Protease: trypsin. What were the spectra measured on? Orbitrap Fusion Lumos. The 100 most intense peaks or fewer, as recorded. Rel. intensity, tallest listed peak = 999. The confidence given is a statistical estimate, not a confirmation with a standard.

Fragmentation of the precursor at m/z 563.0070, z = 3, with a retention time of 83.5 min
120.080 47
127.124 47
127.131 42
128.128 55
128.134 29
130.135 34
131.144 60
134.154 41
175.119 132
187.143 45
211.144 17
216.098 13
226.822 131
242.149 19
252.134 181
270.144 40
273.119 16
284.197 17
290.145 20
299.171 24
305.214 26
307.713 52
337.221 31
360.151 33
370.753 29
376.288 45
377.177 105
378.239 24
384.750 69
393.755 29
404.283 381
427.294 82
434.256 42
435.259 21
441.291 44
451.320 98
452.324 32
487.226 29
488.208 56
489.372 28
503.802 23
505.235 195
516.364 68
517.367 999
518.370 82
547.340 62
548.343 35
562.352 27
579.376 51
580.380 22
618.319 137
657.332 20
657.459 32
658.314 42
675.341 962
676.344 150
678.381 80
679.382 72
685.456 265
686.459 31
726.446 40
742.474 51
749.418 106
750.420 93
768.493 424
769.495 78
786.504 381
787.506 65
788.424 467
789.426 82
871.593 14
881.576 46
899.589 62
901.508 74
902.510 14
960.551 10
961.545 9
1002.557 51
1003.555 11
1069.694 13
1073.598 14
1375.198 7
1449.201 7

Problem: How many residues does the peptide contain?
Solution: It contains 13 residues.

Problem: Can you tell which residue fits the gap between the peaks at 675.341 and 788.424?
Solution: The interval measures 113.083 and matches leucine or isoleucine (L/I), residue mass 113.084.

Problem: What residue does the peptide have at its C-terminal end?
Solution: Arginine (R)

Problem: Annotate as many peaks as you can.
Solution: 175.119 is y1, 290.145 is y2, 377.177 is y3, 505.235 is y4, 618.319 is y5, 675.341 is y6, 788.424 is y7, 901.508 is y8, 1002.557 is y9, 1073.598 is y10, 404.283 is b1, 517.367 is b2, 685.456 is b4, 786.504 is b5, 899.589 is b6, 1069.694 is b8, 273.119 is y2-NH3, 360.151 is y3-NH3, 487.226 is y4-H2O, 488.208 is y4-NH3, 657.332 is y6-H2O, 658.314 is y6-NH3, 768.493 is b5-H2O, 881.576 is b6-H2O, 376.288 is a1, 489.372 is a2, 657.459 is a4, 871.593 is a6, 211.144 is IP internal, 216.098 is QS internal, 242.149 is IQ internal, 252.134 is PAT-H2O internal, 270.144 is PAT internal, 284.197 is ILG internal, 299.171 is GIQ internal, 305.214 is whole tag, 127.124 is reporter, 127.131 is reporter, 128.128 is reporter, 128.134 is reporter, 130.135 is reporter, 131.144 is reporter, 134.154 is reporter, 518.370 is b2 13C, 676.344 is y6 13C, 686.459 is b4 13C, 769.495 is b5-H2O 13C, 787.506 is b5 13C, 789.426 is y7 13C, 902.510 is y8 13C, 1003.555 is y9 13C

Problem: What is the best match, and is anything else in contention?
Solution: (tmtpro)-VIPATILGIQSDR
Confidence: 99%

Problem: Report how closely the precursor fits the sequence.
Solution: The theoretical m/z is 563.0073, which gives an error of -0.5 ppm.